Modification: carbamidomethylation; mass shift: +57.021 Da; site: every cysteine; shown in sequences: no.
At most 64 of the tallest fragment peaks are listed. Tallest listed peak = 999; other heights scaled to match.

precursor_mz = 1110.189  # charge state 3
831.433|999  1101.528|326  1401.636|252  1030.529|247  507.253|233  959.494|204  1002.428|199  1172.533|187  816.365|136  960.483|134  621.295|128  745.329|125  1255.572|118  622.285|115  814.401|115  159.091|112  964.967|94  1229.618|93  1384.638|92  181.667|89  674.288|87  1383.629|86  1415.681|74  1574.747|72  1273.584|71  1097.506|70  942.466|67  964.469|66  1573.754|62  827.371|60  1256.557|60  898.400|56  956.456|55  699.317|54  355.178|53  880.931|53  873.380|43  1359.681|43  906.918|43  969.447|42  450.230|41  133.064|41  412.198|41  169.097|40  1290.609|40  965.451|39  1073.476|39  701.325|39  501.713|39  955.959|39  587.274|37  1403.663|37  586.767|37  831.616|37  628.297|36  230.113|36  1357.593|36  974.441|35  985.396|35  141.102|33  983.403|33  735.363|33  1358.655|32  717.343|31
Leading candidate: TNSSFHAAGEVATQPAWGTGEQAAQPLNGSTSR
Certainty: near certain
Chemical formula: C140H214N44O51
Backbone bonds with an ion: 19 of 32
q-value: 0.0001
Protein: 4-hydroxyphenylalkanoate adenylyltransferase (fadD29, P95141)
Residues: 3-35
Protein's organism: Mycobacterium tuberculosis
Peak labels:
450.230,y4
507.253,y5
621.295,y6
831.433,y8
959.494,y9
1030.529,y10
1229.618,y12
1358.655,y13
1415.681,y14
1573.754,y16
964.469,y19++
674.288,b6
745.329,b7
816.365,b8
873.380,b9
1002.428,b10
501.713,b10++
1172.533,b12
586.767,b12++
1273.584,b13
1401.636,b14
701.325,b14++
906.918,b18++
717.343,y7-NH3
814.401,y8-NH3
942.466,y9-NH3
955.959,y19-NH3++
985.396,b10-NH3
1255.572,b13-H2O
1256.557,b13-NH3
628.297,b13-H2O++
1383.629,b14-H2O
898.400,b18-NH3++
141.102,int. PA-CO
169.097,int. PA
230.113,int. TQ
355.178,int. PAW
412.198,int. PAWG
159.091,immonium W
587.274,b12++ 13C
956.456,y19-NH3++ 13C
964.967,y19++ 13C
1384.638,b14-H2O 13C
1574.747,y16 13C

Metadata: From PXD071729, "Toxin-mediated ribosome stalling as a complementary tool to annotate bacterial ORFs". Species sampled: Mycobacterium tuberculosis H37Rv. The protease used was trypsin. The data come from Orbitrap Eclipse.